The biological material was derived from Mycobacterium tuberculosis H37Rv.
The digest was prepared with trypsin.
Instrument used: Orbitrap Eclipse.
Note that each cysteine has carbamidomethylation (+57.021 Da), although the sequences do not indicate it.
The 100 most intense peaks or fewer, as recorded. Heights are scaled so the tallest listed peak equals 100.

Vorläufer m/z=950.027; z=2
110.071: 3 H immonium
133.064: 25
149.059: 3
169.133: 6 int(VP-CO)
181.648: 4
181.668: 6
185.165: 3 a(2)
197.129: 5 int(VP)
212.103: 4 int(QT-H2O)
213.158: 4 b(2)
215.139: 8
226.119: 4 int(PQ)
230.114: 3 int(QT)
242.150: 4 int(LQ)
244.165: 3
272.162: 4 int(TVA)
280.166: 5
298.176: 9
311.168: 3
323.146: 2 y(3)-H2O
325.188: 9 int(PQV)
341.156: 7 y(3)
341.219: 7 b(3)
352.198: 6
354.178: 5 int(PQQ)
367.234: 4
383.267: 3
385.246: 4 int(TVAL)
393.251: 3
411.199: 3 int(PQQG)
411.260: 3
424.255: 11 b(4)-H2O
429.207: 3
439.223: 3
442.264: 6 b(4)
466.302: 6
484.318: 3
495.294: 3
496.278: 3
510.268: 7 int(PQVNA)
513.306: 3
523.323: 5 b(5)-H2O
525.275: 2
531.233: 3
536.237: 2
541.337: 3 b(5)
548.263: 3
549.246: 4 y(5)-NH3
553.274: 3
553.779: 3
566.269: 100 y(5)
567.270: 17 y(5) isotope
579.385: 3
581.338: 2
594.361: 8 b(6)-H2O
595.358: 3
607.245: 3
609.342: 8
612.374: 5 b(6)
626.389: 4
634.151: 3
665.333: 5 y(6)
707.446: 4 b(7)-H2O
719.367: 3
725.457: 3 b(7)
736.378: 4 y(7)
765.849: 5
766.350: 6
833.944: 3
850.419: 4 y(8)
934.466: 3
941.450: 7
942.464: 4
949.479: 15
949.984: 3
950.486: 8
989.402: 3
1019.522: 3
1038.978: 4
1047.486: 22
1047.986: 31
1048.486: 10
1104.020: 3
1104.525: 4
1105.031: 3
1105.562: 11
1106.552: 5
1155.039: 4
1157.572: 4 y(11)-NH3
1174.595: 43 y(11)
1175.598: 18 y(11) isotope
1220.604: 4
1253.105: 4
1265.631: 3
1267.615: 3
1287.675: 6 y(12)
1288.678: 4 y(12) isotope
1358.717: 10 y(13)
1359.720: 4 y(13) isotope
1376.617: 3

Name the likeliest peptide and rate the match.
VLQTVALPQVNAVPQQGH (prob. 99%)